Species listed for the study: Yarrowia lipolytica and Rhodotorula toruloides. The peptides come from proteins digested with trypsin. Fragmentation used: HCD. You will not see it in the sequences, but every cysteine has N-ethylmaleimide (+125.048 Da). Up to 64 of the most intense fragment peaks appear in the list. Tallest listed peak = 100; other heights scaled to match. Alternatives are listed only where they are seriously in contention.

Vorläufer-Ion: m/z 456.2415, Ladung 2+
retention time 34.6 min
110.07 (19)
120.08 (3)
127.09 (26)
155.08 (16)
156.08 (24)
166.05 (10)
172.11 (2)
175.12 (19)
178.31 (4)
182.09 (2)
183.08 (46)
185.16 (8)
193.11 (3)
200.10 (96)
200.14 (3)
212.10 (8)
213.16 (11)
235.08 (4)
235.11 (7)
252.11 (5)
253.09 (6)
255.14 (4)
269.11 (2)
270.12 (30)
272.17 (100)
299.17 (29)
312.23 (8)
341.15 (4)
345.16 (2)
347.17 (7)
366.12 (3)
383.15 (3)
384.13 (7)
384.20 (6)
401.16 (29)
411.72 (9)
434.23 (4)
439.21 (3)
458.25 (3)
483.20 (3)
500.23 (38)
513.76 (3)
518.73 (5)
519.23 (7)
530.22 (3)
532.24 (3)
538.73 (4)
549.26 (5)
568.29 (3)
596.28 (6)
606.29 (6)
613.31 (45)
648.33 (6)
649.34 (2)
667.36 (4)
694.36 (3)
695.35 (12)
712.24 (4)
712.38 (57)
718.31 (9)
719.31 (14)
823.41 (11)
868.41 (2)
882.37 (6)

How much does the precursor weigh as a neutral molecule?
Mass (neutral) 910.468 Da, computed as (m/z − 1.00728) × 2.

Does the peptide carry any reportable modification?
No, nothing to report.

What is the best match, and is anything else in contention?
1. AQVIVMNH - confident, 99%

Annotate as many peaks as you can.
* 110.07 = imm(H)
* 156.08 = y1
* 172.11 = a2
* 182.09 = b2-H2O
* 183.08 = b2-NH3
* 185.16 = int. VI-CO
* 200.10 = b2
* 213.16 = int. VI
* 252.11 = y2-H2O
* 253.09 = y2-NH3
* 270.12 = y2
* 299.17 = b3
* 312.23 = int. VIV
* 345.16 = int. VMN
* 383.15 = y3-H2O
* 384.13 = y3-NH3
* 401.16 = y3
* 483.20 = y4-NH3
* 500.23 = y4
* 596.28 = y5-NH3
* 613.31 = y5
* 695.35 = y6-NH3
* 712.38 = y6
* 823.41 = y7-NH3